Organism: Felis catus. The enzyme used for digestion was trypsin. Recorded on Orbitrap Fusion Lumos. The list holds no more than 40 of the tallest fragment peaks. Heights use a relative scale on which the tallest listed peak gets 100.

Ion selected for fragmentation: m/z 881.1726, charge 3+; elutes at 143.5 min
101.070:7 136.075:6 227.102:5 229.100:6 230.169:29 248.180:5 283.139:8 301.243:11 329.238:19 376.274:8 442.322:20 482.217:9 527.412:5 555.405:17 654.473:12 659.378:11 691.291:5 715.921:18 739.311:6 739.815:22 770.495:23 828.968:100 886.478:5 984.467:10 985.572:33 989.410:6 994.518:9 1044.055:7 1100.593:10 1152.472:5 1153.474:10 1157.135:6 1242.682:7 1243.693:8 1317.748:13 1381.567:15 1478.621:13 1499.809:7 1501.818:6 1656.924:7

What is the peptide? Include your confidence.
- (+229.16)-VLIVSEDPELPYMRPPLSK(+229.16) (prob. 99%)

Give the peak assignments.
828.968 [y12++]; 985.572 [b7]; 230.169 [cleaved tag]; 770.495 [y5]; 442.322 [b2]; 329.238 [b1]; 715.921 [y10++]; 555.405 [b3]; 1317.748 [y9]; 654.473 [b4]; 301.243 [a1]; 659.378 [y9++]; 1100.593 [y17++]; 994.518 [y15++]; 376.274 [y1]; 1044.055 [y16++]; 1656.924 [y12]; 136.075 [imm(Y)]; 1157.135 [y18++]; 227.102 [internal PE]; 527.412 [a3]; 886.478 [y13++]